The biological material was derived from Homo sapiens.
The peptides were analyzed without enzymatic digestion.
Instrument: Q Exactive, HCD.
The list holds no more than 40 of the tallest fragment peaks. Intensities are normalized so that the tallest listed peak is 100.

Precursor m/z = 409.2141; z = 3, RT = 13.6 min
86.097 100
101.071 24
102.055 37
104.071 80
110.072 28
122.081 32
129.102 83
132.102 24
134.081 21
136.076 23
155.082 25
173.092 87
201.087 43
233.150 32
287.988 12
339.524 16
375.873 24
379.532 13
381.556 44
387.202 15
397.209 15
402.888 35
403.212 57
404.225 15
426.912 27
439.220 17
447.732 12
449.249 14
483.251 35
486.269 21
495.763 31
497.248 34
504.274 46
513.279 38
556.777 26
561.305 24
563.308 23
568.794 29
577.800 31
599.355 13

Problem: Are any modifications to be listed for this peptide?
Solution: No modifications to list.

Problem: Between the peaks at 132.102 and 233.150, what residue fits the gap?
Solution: The peaks are 101.048 apart, matching threonine (T) with residue mass 101.048.

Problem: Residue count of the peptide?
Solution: Residues: 10.

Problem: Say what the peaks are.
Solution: y1 +L = 132.10, y2 +T = 233.15, y7^2 = 449.25, y8^2 +Q = 513.28, y9^2 +E = 577.80, b2 +AE = 201.09, b8^2 = 497.25, y8-18^2 = 504.27, y9-18^2 = 568.79, a2 = 173.09, p-18^3 = 403.21, immonium L/I = 86.10, immonium Q = 101.07, immonium E = 102.06, immonium H = 110.07

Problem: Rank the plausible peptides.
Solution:
* AEQKDRQHTL | 99%

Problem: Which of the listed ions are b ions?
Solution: b2 and b8.

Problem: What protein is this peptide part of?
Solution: Amyloid-beta precursor protein (APP, P05067), residues 500 to 509.

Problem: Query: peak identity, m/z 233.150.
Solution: m/z 233.150 corresponds to y2, i.e. the last 2 residues (TL), charge 1+.